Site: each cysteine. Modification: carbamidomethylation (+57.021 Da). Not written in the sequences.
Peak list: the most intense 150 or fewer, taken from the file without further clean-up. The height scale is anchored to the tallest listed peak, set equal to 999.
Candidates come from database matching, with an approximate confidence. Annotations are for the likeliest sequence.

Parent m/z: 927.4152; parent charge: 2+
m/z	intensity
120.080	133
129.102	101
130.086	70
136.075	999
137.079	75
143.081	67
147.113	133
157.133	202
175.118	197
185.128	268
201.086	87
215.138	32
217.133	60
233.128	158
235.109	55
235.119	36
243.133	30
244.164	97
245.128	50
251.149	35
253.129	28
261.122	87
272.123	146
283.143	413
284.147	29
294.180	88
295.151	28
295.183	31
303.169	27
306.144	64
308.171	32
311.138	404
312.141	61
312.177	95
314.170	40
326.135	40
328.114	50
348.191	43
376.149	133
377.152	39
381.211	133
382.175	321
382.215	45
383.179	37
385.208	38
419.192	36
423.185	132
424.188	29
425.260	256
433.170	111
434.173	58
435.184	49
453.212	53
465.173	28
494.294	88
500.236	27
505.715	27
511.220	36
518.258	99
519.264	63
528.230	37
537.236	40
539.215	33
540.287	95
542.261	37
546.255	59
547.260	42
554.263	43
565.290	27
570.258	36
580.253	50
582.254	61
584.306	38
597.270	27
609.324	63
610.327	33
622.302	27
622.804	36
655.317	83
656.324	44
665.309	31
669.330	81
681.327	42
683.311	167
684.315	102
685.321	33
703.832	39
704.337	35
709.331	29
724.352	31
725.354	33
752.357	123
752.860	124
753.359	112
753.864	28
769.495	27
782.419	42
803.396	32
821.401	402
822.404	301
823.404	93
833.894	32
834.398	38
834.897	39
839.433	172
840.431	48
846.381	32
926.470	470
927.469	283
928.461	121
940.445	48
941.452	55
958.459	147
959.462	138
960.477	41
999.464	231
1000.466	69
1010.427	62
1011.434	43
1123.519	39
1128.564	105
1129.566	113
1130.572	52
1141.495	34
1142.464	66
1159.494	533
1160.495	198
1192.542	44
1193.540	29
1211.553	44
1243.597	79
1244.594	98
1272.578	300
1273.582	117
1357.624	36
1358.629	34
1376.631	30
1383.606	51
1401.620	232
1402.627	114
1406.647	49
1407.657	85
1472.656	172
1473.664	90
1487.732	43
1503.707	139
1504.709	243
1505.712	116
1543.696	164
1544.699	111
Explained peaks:
136.075 Imm-Y
1159.494 y9
283.143 a2
311.138 b2
382.175 b3
1272.578 y10
425.260 y3
1401.620 y11
999.464 y8
1160.495 y9 isotope
175.118 y1
839.433 y7
1472.656 y12
1543.696 y13
272.123 int. AAE
120.080 Imm-F
1273.582 y10 isotope
1402.627 y11 isotope
1544.699 y13 isotope
312.177 y2
540.287 y4
1473.664 y12 isotope
201.086 int. AE
669.330 y5
137.079 Imm-Y isotope
1000.466 y8 isotope
143.081 int. AA
1142.464 y9-NH3
306.144 int. YAA
582.254 b5
312.141 b2 isotope
235.109 int. YA
453.212 b4
1383.606 y11-H2O
580.253 y9 2+
435.184 int. YAAE
840.431 y7 isotope
554.263 a5
782.419 y6
314.170 int. AEI
385.208 int. AAEI
383.179 b3 isotope
251.149 int. LH
215.138 int. EI-CO
243.133 int. EI
284.147 a2 isotope
295.151 y2-NH3
500.236 y8 2+
Best candidate: FYAAEICCGLEDLHR
ID confidence: 99%
Close rivals: nothing close
Modifications: only the fixed ones
Molecular formula: C80H120N22O25S2
Calculated monoisotopic mass: 1852.8236 Da
Mass error: -4.2 ppm
From protein: G protein-coupled receptor kinase 6 (GRK6, P43250)
Neutral mass: 1852.816 Da
Order not fixed by the main ion series: F1-Y2
Probable second peptide in the scan: ALYPYDGIHPDDLSFK/2 at m/z 925.95, with y1 147.113, b2 185.128, y2 294.180, b3 348.191, y3 381.211, y4 494.294, y5 609.324, y6 724.352, y7 821.401, y8 958.459, y10 1128.564, y11 1243.597, y12 1406.647, y13 1503.707

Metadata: organism=Homo sapiens. Recorded for this sample: clinical group: histologically normal; time: adult; material: monocytes; extract: basic reversed-phase peptide fractionation; method: basic reversed-phase fractionation, LTQ Orbitrap Elite; fraction: 13. The spectra were recorded with HCD fragmentation.